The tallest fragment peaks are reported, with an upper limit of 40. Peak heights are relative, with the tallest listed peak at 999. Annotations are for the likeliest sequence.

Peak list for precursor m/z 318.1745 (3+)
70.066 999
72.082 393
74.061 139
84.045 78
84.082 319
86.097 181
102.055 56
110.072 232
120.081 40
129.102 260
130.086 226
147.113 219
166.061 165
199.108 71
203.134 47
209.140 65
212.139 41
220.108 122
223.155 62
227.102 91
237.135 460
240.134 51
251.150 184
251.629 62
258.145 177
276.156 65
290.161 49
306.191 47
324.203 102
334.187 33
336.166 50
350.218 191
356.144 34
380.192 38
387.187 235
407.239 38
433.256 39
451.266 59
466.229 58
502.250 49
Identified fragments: 147.113 y1; 74.061 y1++; 276.156 y2; 502.250 y4; 251.629 y4++; 237.135 b2; 350.218 b3; 451.266 b4; 129.102 y1-H2O; 130.086 y1-NH3; 258.145 y2-H2O; 387.187 y3-H2O; 433.256 b4-H2O; 209.140 a2; 199.108 int. TP; 223.155 int. HL-CO; 227.102 int. PE; 251.150 int. HL; 356.144 int. PEE; 70.066 imm(P); 72.082 imm(V); 84.045 imm(E-H2O); 84.082 imm(K-NH3); 86.097 imm(L/I); 102.055 imm(E); 110.072 imm(H)
Best candidate: VHLTPEEK
Reliability: very strong, 99%
PTMs: none
Formula: C42H69N11O14
Cleavages seen: 5 of 7
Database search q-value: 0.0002

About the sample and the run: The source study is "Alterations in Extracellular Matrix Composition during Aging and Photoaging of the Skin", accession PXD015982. The sample analysed here came from Homo sapiens. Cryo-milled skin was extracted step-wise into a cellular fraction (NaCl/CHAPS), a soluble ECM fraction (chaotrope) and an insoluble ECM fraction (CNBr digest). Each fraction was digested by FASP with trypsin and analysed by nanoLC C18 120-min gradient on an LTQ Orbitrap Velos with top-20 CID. Sample details: material: skin, hip; extract: cellular fraction (NaCl/CHAPS). Protease for the digest: trypsin. Instrument of acquisition: LTQ Orbitrap Velos.